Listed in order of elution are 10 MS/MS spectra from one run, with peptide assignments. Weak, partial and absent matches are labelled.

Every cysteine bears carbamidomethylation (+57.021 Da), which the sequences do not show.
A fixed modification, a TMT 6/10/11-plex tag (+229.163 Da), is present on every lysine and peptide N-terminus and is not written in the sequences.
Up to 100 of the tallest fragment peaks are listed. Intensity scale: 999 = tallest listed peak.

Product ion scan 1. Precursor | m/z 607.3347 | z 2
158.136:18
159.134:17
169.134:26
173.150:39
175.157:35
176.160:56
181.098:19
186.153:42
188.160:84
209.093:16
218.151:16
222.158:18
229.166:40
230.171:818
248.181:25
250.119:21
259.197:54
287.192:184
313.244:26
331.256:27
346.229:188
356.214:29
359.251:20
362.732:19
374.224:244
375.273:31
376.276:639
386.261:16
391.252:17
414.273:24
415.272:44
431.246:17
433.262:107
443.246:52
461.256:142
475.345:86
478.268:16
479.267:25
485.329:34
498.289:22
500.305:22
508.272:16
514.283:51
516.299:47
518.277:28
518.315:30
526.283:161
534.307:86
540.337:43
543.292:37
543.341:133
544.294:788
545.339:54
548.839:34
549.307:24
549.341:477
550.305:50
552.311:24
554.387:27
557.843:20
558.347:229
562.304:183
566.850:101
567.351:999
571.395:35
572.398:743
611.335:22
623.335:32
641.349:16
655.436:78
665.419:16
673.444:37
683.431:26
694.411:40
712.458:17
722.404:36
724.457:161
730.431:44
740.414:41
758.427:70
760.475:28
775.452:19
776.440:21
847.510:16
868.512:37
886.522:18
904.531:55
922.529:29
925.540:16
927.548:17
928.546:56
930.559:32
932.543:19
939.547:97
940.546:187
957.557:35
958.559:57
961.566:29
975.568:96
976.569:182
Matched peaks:
376.276  y1+
475.345  y2+
572.398  y3+
287.192  b1+
374.224  b2+
461.256  b3+
359.251  y1-NH3+
554.387  y3-H2O+
655.436  y4-H3PO4+
356.214  b2-H2O+
443.246  b3-H2O+
544.294  b4-H3PO4+
641.349  b5-H3PO4+
740.414  b6-H3PO4+
259.197  a1+
346.229  a2+
433.262  a3+
558.347  precursor-H3PO4++
230.171  cleaved tag
Match: GSST[+79.9663]PVK
Certainty: 95%
Molecular formula: C44[13C]8H91N10[15N]2O18P
Protein: Dynactin subunit 6 (Dctn6, Q9WUB4)

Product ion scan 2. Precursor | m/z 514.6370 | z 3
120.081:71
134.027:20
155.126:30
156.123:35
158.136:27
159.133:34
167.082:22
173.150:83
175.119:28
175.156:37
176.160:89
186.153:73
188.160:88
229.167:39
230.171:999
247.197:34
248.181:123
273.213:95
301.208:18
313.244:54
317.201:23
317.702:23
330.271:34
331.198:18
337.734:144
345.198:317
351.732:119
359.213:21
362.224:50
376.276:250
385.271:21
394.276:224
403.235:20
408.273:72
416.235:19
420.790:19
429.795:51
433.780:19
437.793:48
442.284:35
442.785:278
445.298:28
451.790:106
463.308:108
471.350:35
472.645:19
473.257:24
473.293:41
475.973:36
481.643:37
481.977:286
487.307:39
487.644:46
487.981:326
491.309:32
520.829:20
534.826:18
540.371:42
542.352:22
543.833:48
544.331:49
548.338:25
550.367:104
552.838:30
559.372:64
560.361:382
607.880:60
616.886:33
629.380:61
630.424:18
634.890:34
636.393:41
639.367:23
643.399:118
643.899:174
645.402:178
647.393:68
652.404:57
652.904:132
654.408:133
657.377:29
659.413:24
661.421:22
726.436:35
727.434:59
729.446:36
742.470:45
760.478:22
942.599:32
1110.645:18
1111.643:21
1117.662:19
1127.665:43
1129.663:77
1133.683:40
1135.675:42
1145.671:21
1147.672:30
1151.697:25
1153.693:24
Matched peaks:
376.276  y1+
463.308  y2+
560.361  y3+
345.198  b1+
351.732  b2++
408.273  b3++
445.298  y2-H2O+
542.352  y3-H2O+
629.380  y4-H3PO4+
742.470  y5-H3PO4+
550.367  y6-H3PO4++
442.785  b4-H3PO4++
491.309  b5-H3PO4++
534.826  b6-H3PO4++
317.201  a1+
481.977  precursor-H3PO4+++
230.171  cleaved tag
Match: DKLS[+79.9663]PSK
Certainty: 99%
Molecular formula: C57[13C]12H120N12[15N]3O21P
Protein: Rho GTPase-activating protein 32 (Arhgap32, Q811P8)

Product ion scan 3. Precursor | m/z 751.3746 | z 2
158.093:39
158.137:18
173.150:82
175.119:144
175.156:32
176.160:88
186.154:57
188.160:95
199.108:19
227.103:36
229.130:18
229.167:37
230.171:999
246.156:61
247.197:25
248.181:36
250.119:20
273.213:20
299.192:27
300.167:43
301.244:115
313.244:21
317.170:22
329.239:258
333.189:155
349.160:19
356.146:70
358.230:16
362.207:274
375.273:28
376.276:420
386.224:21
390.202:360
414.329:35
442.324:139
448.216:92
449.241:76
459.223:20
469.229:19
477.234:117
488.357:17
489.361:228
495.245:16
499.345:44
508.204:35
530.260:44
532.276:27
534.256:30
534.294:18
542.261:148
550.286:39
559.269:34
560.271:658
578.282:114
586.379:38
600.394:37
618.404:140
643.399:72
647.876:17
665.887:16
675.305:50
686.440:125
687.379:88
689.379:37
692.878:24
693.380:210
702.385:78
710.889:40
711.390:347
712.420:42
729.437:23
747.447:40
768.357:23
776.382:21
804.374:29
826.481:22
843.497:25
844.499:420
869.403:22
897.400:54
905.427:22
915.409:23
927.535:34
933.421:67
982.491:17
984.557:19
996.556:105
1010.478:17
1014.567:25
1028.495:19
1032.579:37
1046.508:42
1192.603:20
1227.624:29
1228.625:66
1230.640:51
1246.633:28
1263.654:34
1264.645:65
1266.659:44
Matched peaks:
376.276  y1+
489.361  y2+
618.404  y3+
747.447  y4+
844.499  y5+
390.202  b1+
477.234  b2+
600.394  y3-H2O+
729.437  y4-H2O+
826.481  y5-H2O+
927.535  y6-H3PO4+
1014.567  y7-H3PO4+
459.223  b2-H2O+
560.271  b3-H3PO4+
915.409  b6-H3PO4+
1028.495  b7-H3PO4+
362.207  a1+
449.241  a2+
702.385  precursor-H3PO4++
356.146  int(PEE)
469.229  int(PEEI)
230.171  cleaved tag
Match: CST[+79.9663]PEEIK
Certainty: 99%
Molecular formula: C55[13C]8H107N12[15N]2O23PS
Protein: Destrin (Dstn, Q9R0P5)

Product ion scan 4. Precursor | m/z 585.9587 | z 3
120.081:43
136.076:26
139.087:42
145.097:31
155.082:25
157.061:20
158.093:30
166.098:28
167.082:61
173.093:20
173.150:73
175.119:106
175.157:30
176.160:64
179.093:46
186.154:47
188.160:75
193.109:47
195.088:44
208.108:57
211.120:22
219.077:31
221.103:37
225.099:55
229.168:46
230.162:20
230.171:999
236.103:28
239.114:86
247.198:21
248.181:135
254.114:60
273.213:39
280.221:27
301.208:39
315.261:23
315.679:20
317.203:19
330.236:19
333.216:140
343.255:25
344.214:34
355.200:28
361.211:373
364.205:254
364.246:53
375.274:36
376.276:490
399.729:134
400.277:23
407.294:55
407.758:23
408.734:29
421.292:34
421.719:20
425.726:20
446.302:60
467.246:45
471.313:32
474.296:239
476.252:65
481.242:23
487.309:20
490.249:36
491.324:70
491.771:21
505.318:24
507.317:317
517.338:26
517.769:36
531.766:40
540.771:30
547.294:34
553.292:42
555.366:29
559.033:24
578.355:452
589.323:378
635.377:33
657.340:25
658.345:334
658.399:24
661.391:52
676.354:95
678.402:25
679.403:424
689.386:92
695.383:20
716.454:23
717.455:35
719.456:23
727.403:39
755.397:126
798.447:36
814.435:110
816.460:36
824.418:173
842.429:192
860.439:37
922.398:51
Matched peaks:
376.276  y1+
507.317  y2+
578.355  y3+
679.403  y4+
816.460  y5+
408.734  y5++
361.211  b1+
474.296  b2+
589.323  b3+
676.354  b4+
661.391  y4-H2O+
798.447  y5-H2O+
399.729  y5-H2O++
491.771  y7-H3PO4++
658.345  b4-H2O+
755.397  b5-H2O+
842.429  b6-H3PO4+
922.398  b6-H2O+
490.249  b7-H3PO4++
540.771  b8-H3PO4++
333.216  a1+
446.302  a2+
145.097  int(TA-CO)
155.082  int(TA-H2O)
173.093  int(TA)
211.120  int(HT-CO)
221.103  int(HT-H2O)
239.114  int(HT)
230.171  cleaved tag
Match: MLDSPS[+79.9663]HTAMK
Certainty: 55%
Also possible: MLDS[+79.9663]PSHTAMK, 40%
The doubt is over which residue is modified.
Protein: HEAT repeat-containing protein 5B (Heatr5b, Q8C547)

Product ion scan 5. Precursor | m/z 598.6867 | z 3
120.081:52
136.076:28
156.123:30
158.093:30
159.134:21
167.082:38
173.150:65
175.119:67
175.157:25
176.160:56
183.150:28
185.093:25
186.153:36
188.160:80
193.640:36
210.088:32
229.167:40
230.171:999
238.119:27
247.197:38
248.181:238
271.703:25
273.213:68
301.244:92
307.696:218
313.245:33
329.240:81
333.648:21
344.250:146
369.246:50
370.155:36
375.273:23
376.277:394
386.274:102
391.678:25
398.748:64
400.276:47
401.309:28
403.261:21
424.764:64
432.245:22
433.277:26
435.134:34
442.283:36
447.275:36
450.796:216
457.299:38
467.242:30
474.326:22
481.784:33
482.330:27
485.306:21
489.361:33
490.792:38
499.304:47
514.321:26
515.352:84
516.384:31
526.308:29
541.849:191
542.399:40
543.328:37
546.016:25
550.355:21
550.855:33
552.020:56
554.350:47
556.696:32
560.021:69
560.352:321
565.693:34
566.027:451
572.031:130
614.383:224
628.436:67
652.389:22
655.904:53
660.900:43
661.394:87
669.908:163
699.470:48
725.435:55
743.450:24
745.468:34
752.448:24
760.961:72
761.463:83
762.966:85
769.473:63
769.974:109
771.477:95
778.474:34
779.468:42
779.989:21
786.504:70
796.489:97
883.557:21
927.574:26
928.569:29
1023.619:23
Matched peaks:
376.277  y1+
450.796  y6++
386.274  b1+
193.640  b1++
614.383  b3+
307.696  b3++
515.352  y2-NH3+
628.436  y3-NH3+
699.470  y4-NH3+
786.504  y5-NH3+
883.557  y6-NH3+
442.283  y6-NH3++
485.306  y7-H3PO4++
541.849  y8-H3PO4++
655.904  y10-H3PO4++
482.330  b2-NH3+
796.489  b5-H3PO4+
398.748  b5-H3PO4++
447.275  b6-H3PO4++
490.792  b7-H3PO4++
526.308  b8-H3PO4++
660.900  b10-H3PO4++
566.027  precursor-H3PO4+++
230.171  cleaved tag
Match: RIDIS[+79.9663]PSALRK
Certainty: 99%
Molecular formula: C70[13C]8H139N20[15N]2O23P
Protein: Bcl-2-associated transcription factor 1 (Bclaf1, Q8K019)

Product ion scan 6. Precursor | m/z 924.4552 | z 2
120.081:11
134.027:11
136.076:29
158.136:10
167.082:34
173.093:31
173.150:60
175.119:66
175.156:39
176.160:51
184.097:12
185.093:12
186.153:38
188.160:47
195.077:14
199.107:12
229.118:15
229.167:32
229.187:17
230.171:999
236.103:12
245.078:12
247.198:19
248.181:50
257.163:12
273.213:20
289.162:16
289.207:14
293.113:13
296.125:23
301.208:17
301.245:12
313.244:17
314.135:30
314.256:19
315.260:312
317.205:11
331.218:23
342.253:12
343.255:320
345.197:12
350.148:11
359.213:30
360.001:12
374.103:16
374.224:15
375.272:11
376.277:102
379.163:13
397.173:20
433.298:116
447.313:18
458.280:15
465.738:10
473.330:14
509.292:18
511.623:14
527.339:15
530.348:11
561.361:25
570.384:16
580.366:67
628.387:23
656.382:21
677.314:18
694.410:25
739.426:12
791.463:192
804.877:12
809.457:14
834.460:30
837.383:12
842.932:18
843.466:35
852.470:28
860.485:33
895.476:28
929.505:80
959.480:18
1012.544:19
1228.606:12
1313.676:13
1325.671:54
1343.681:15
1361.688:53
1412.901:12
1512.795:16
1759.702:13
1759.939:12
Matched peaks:
376.277  y1+
433.298  y2+
580.366  y3+
694.410  y4+
791.463  y5+
343.255  b1+
527.339  b3+
656.382  b4+
860.485  y6-H3PO4+
959.480  b7-H3PO4+
315.260  a1+
628.387  a4+
296.125  int(PSE-H2O)
314.135  int(PSE)
120.081  immonium F
230.171  cleaved tag
Match: IPSEM[+15.9949]SS[+79.9663]PNFGK
Certainty: 90%
Also possible: IPSEM[+15.9949]S[+79.9663]SPNFGK, 10%
The doubt is over which residue is modified.
Molecular formula: C72[13C]8H129N16[15N]2O27PS
Protein: Sodium-dependent neutral amino acid transporter B(0)AT2 (Slc6a15, Q8BG16)

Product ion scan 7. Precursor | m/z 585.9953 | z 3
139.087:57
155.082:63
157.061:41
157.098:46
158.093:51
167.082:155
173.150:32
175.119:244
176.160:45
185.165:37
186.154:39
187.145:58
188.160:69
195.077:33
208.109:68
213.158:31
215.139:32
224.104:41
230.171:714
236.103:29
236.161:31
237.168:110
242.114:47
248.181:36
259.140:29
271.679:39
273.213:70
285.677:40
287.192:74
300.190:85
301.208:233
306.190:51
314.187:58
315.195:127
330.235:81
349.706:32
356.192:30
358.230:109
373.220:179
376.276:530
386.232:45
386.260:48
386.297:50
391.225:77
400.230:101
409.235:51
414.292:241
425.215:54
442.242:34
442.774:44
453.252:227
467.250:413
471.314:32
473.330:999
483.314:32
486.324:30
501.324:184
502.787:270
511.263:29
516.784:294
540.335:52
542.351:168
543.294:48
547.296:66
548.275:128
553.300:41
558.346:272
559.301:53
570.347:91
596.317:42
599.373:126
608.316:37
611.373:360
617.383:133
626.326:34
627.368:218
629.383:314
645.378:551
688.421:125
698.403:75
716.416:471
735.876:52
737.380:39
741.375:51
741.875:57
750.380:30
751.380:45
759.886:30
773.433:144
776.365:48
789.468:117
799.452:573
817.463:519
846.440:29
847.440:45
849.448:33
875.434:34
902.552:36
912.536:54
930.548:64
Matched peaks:
376.276  y1+
473.330  y2+
237.168  y2++
301.208  b1+
414.292  b2+
501.324  b3+
558.346  b4+
645.378  b5+
716.416  b6+
817.463  b7+
930.548  b8+
542.351  y3-H3PO4+
271.679  y3-H3PO4++
629.383  y4-H3PO4+
315.195  y4-H3PO4++
547.296  y8-H2O++
483.314  b3-H2O+
540.335  b4-H2O+
627.368  b5-H2O+
698.403  b6-H2O+
799.452  b7-H2O+
912.536  b8-H2O+
273.213  a1+
386.297  a2+
617.383  a5+
688.421  a6+
789.468  a7+
902.552  a8+
185.165  int(LV-CO)
187.145  int(TL-CO)
213.158  int(LV)
215.139  int(TL)
300.190  int(LVS)
230.171  cleaved tag
Match: ALSGSATLVSS[+79.9663]PK
Certainty: 98%
Molecular formula: C68[13C]8H133N16[15N]2O26P
Protein: Transmembrane and coiled-coil domains protein 2 (Tmcc2, Q80W04)

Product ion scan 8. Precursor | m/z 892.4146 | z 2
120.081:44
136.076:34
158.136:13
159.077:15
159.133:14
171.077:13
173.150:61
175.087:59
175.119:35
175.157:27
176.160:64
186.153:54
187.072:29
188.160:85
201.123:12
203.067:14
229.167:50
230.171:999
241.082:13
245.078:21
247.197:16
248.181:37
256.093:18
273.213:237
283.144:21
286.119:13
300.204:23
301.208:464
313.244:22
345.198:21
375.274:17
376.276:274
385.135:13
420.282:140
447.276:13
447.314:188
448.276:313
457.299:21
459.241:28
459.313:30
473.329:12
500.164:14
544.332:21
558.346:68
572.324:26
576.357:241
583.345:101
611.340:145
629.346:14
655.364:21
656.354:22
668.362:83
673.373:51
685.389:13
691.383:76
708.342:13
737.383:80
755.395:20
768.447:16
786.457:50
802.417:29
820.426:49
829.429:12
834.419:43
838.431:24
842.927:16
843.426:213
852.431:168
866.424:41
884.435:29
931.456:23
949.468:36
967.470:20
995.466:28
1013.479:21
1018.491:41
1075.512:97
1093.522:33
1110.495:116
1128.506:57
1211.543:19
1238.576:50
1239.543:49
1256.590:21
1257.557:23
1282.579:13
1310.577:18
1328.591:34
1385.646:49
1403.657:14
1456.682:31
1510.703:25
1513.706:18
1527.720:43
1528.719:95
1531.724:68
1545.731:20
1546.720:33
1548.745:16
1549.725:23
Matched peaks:
376.276  y1+
447.314  y2+
576.357  y3+
691.383  y4+
820.426  y5+
949.468  y6+
301.208  b1+
448.276  b2+
611.340  b3+
668.362  b4+
558.346  y3-H2O+
673.373  y4-H2O+
802.417  y5-H2O+
931.456  y6-H2O+
1018.491  y7-H3PO4+
1075.512  y8-H3PO4+
1238.576  y9-H3PO4+
1385.646  y10-H3PO4+
737.383  b5-H3PO4+
866.424  b6-H3PO4+
995.466  b7-H3PO4+
1110.495  b8-H3PO4+
1239.543  b9-H3PO4+
1310.577  b10-H3PO4+
273.213  a1+
420.282  a2+
583.345  a3+
843.426  precursor-H3PO4++
245.078  int(ED)
120.081  immonium F
136.076  immonium Y
230.171  cleaved tag
Match: AFYGS[+79.9663]EEDEAK
Certainty: 99%
Molecular formula: C70[13C]8H117N14[15N]2O29P
Protein: AP-3 complex subunit beta-2 (Ap3b2, Q9JME5)

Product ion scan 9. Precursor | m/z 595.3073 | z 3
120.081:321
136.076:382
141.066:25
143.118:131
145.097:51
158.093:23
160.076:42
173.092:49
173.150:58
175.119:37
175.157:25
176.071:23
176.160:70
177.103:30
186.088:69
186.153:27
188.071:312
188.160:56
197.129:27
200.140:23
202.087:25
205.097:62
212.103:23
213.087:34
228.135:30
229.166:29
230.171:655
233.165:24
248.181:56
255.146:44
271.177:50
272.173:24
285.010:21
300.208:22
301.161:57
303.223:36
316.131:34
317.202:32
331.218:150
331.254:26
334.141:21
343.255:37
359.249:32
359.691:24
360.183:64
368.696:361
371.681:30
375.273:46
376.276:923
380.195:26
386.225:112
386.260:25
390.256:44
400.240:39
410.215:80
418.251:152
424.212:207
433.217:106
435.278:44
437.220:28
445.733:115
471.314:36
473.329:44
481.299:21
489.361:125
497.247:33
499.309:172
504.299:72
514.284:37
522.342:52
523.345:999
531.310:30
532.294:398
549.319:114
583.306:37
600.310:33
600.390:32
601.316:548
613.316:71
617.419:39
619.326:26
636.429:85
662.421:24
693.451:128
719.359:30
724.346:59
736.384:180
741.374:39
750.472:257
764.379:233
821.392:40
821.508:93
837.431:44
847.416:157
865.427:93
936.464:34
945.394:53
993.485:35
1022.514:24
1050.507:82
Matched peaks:
376.276  y1+
523.345  y2+
636.429  y3+
693.451  y4+
750.472  y5+
821.508  y6+
331.218  b1+
418.251  b2+
532.294  b3+
359.249  y1-NH3+
400.240  b2-H2O+
514.284  b3-H2O+
601.316  b4-H3PO4+
764.379  b5-H3PO4+
865.427  b6-H3PO4+
945.394  b6-H2O+
936.464  b7-H3PO4+
993.485  b8-H3PO4+
1050.507  b9-H3PO4+
303.223  a1+
390.256  a2+
504.299  a3+
145.097  int(TA-CO)
173.092  int(TA)
186.088  int(AGG)
228.135  int(GGL)
120.081  immonium F
136.076  immonium Y
230.171  cleaved tag
Match: TSNS[+79.9663]YTAGGLFK
Certainty: 95%
Molecular formula: C71[13C]8H125N16[15N]2O26P
Protein: FERM domain-containing protein 4A (Frmd4a, Q8BIE6)

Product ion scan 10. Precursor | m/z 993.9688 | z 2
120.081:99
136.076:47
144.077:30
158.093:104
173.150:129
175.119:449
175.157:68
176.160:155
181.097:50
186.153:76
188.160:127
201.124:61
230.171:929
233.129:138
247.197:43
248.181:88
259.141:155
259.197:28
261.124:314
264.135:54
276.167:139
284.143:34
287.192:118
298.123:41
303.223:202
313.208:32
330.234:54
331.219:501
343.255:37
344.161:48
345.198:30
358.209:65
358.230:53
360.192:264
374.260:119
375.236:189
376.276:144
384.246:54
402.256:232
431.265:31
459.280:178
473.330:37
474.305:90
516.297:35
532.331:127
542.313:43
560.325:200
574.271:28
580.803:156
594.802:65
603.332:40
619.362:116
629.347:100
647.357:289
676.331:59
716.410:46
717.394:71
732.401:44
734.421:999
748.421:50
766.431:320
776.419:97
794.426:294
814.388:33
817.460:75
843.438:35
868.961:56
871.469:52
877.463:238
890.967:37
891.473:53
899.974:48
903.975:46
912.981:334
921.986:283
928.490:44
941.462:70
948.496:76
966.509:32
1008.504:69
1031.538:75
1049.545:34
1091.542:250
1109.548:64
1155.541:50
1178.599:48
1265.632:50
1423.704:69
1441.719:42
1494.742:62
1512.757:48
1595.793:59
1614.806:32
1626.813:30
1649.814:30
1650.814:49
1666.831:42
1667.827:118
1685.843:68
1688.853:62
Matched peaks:
175.119  y1+
276.167  y2+
375.236  y3+
474.305  y4+
734.421  y6+
331.219  b1+
402.256  b2+
459.280  b3+
560.325  b4+
647.357  b5+
794.426  b6+
941.462  b7+
158.093  y1-NH3+
259.141  y2-NH3+
358.209  y3-NH3+
619.362  y5-H2O+
716.410  y6-H2O+
717.394  y6-NH3+
817.460  y7-H3PO4+
948.496  y8-H3PO4+
384.246  b2-H2O+
542.313  b4-H2O+
629.347  b5-H2O+
776.419  b6-H2O+
877.463  b7-CH4SO+
1008.504  b8-CH4SO+
1155.541  b9-H3PO4+
303.223  a1+
374.260  a2+
532.331  a4+
766.431  a6+
201.124  int(VT)
233.129  int(PY-CO)
261.124  int(PY)
360.192  int(PYV)
120.081  immonium F
136.076  immonium Y
230.171  cleaved tag
Match: TAGTSFM[+15.9949]MT[+79.9663]PYVVTR
Certainty: 99%
Molecular formula: C81[13C]4H137N19[15N]O28PS2

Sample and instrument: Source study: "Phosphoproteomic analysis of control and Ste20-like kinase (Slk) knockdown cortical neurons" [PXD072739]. Source organism: Mus musculus. The sample: material: cultured cortical neurons; time: 14-15 days in vitro; medium: Basal Medium Eagle with B-27, FBS, glucose, L-glutamine; extract: phosphopeptide enrichment; mixed conditions: control vector (channels 126-128C) and Slk knockdown shRNA (channels 129N-131). Digest: trypsin. For these measurements the instrument was Q Exactive and fragmentation was done by HCD.